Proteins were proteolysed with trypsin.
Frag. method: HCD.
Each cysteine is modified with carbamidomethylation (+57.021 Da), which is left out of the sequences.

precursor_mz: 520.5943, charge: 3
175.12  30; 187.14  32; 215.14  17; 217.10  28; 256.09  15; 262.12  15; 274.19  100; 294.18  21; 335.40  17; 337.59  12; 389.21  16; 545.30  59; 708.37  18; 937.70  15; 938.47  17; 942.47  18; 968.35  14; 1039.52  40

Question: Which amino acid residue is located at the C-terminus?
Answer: Arginine, R.

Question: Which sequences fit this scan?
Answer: FNMKPFSYGVDVR
Confidence: 99%

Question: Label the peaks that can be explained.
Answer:
* 175.12 = y1
* 274.19 = y2
* 389.21 = y3
* 545.30 = y5
* 708.37 = y6
* 942.47 = y8
* 1039.52 = y9
* 262.12 = b2

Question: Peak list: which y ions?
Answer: y1, y2, y3, y5, y6, y8 and y9.

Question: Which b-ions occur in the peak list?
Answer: b2.

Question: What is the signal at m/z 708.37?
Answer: m/z 708.37: y6, the last 6 residues (YGVDVR), charge 1+.

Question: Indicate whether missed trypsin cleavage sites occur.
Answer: Missed cleavages: none.